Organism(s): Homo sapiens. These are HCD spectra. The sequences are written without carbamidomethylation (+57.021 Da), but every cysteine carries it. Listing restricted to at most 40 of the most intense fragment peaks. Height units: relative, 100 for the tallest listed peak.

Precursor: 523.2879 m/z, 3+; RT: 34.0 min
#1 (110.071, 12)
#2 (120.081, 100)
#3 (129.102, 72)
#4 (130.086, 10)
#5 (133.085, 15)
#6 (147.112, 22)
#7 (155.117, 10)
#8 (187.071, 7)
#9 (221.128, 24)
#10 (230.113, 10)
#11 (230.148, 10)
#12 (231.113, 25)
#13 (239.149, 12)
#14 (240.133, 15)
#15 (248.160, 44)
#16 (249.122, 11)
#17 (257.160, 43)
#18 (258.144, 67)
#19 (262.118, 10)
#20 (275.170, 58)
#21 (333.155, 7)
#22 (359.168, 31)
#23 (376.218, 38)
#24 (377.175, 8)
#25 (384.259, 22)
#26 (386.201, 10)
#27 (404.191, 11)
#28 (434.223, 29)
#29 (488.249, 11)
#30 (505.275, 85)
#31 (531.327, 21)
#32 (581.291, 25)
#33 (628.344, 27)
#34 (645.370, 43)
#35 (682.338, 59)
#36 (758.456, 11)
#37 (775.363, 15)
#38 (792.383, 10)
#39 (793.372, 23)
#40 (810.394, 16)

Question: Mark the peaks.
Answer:
147.112  y1
248.160  y2
434.223  y4
581.291  y5
682.338  y6
810.394  y7
384.259  b4
531.327  b5
645.370  b6
758.456  b7
129.102  y1-H2O
130.086  y1-NH3
230.148  y2-H2O
792.383  y7-H2O
793.372  y7-NH3
257.160  b5-H2O²⁺
628.344  b6-NH3
187.071  internal GE
221.128  internal TF-CO
230.113  internal QT
231.113  internal TF-H2O
249.122  internal TF
262.118  internal FN
333.155  internal AFN
404.191  internal AAFN
120.081  imm(F)

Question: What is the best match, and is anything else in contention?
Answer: KIAAFNIQTFGETK
Est. probability: 0.99

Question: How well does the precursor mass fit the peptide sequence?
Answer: Error +0.8 ppm vs. calculated m/z 523.2875.

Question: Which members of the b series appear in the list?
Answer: b4, b5, b6 and b7.